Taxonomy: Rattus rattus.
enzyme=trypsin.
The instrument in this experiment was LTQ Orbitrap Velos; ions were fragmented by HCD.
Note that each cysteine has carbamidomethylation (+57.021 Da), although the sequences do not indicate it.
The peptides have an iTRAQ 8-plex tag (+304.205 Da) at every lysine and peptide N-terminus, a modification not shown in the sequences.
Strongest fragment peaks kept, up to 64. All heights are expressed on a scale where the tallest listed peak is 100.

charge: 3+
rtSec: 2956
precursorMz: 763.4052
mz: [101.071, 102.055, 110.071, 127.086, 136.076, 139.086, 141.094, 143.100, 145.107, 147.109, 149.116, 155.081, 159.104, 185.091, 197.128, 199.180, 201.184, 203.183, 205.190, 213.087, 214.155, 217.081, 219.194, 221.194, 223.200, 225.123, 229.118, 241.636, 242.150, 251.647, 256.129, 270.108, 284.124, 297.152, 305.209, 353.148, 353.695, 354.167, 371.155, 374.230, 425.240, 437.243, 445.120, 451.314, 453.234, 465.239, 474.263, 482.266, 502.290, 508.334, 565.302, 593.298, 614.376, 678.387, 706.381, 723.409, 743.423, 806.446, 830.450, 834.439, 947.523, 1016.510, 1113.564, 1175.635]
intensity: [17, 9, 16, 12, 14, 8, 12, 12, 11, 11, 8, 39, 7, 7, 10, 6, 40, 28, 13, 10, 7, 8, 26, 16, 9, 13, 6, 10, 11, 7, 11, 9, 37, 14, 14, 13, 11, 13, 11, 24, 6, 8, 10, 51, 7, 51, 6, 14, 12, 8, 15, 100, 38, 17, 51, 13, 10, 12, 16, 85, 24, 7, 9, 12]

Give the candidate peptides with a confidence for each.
{"CQLQLLDPGESEYK": "almost certain"}

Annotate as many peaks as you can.
451.314 y1+, 614.376 y2+, 743.423 y3+, 830.450 y4+, 1016.510 y6+, 1113.564 y7+, 465.239 b1+, 593.298 b2+, 706.381 b3+, 834.439 b4+, 947.523 b5+, 1175.635 b7+, 437.243 a1+, 565.302 a2+, 678.387 a3+, 806.446 a4+, 127.086 internal PG-CO, 155.081 internal PG, 185.091 internal DP-CO, 213.087 internal DP, 214.155 internal QL-CO, 217.081 internal ES, 229.118 internal LD, 242.150 internal QL, 270.108 internal DPG, 284.124 internal PGE, 371.155 internal PGES, 101.071 imm. Q, 102.055 imm. E, 136.076 imm. Y, 305.209 intact tag

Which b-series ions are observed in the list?
b1, b2, b3, b4, b5 and b7.

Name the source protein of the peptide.
Poly [ADP-ribose] polymerase (Parp3, A0A8I5ZLL0, Rattus norvegicus), residues 317 to 330.

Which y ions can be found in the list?
y1, y2, y3, y4, y6 and y7.